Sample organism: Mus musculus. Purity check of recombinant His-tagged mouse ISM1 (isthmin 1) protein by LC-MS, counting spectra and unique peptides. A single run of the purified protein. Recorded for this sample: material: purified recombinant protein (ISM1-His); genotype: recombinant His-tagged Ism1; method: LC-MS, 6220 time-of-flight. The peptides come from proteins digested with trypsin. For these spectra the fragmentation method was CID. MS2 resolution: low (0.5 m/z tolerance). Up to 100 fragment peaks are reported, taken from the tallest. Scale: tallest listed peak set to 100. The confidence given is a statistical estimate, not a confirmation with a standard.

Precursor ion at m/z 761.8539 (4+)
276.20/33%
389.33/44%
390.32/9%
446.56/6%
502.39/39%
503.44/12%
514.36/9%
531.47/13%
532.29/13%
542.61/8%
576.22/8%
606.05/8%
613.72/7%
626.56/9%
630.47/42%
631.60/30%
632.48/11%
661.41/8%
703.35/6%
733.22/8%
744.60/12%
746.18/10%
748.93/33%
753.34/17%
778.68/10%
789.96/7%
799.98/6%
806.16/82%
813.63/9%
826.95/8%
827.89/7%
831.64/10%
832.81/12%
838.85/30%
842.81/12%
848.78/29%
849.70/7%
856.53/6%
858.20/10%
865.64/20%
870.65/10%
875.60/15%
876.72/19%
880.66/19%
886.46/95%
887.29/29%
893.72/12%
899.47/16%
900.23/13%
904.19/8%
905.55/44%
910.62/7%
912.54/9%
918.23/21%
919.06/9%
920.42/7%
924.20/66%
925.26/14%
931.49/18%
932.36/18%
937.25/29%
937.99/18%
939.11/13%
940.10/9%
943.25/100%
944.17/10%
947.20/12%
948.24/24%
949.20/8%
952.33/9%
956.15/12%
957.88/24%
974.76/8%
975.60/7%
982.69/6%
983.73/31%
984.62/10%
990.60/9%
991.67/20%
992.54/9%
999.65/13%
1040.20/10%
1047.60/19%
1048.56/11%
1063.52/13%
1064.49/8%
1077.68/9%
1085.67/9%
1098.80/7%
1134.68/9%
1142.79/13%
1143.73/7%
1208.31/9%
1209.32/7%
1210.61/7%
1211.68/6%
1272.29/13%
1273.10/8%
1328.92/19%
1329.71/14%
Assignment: SMLSLESTTLAAQH[+15.9949]C[+71.0371]C[+71.0371]YGDNMQLITR 0.70; SMLSLESTTLAAQHC[+71.0371]C[+71.0371]YGDNM[+15.9949]QLITR 0.20
Protein: Isthmin-1 (Ism1, A2ATD1)
Species: Mus musculus
Matched peaks (first sequence):
276.20: y2
389.33: y3
390.32: y3 M+1
502.39: y4
503.44: y4 M+1
514.36: b5-H2O
532.29: b5
606.05: y10²⁺
630.47: y5
661.41: b6
856.53: y13²⁺
875.60: y7
905.55: y23³⁺
918.23: b16²⁺
920.42: y14²⁺
943.25: y24³⁺
956.15: y15²⁺
982.69: y16-H2O²⁺
990.60: y8
991.67: y16²⁺
999.65: b17²⁺
1047.60: y9
1048.56: y9 M+1
1063.52: b10
1064.49: b10 M+1
1085.67: b19²⁺
1098.80: y18²⁺
1134.68: b11
1142.79: b20²⁺
1208.31: b21²⁺
1210.61: y10
1211.68: y10 M+1
1272.29: b22²⁺
1328.92: b23²⁺